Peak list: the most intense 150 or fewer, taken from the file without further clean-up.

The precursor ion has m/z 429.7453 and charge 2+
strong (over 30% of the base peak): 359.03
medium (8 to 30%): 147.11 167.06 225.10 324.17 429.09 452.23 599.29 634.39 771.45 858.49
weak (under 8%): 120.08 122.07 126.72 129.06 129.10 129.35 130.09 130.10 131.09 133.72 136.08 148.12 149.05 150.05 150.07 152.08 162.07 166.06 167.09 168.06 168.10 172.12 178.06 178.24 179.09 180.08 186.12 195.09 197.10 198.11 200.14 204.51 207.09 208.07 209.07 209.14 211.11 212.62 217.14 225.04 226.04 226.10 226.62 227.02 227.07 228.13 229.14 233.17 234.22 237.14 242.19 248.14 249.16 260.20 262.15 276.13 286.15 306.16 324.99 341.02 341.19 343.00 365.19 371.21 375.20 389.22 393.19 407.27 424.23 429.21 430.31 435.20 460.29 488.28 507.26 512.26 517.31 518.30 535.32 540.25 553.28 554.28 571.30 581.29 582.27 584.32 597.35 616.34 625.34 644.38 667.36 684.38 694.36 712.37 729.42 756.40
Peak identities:
y1 147.11
y2 260.20
y3 407.27
y4 535.32
y5 634.39
y6 771.45
b2 225.10
b3 324.17
b4 452.23
b4^2 226.62
b5 599.29
b6 712.37
y1-18 129.10
y1-17 130.09
y2-18 242.19
y4-18 517.31
y4-17 518.30
b2-18 207.09
b3-18 306.16
b4-17 435.20
b5-18 581.29
b5-17 582.27
b6-18 694.36
a2 197.10
a4 424.23
a5 571.30
a6 684.38
prec 858.49
internal VQ-28 200.14
internal HV-28 209.14
internal VQ 228.13
internal HV 237.14
internal QF-28 248.14
internal QF 276.13
internal HVQ 365.19
internal VQF 375.20
internal QFL 389.22
internal HVQF 512.26
immonium F 120.08
y1-18 M+1 130.10
y1-17 M+1 131.09
y1 M+1 148.12
a2 M+1 198.11
b2 M+1 226.10
internal VQ M+1 229.14
Leading candidate: SHVQFLK
How sure: very high
Competing matches: none
Error: +0.1 ppm
Cleavages seen: 6 of 6
Taxon: Trichoplusia ni
Observed mass: 857.476 Da

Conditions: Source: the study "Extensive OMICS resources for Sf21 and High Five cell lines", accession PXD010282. Species in the dataset: Spodoptera frugiperda and Trichoplusia ni. Cell pellets lysed by sonication in RapiGest, reduced/alkylated, TCA precipitated, LysC/trypsin digested, HLB desalted, offline high-pH RP fractionation into 10 pooled fractions; nanoLC-MS/MS DDA HCD on Orbitrap Fusion Lumos. Sample conditions: strain: High Five; material: cells; extract: tryptic peptides, high pH reversed-phase prefractionated; method: MaxQuant Andromeda peak list, HCD FTMS. The digestion used trypsin. Fragments with a clear isotope pattern were recalculated as singly charged ions.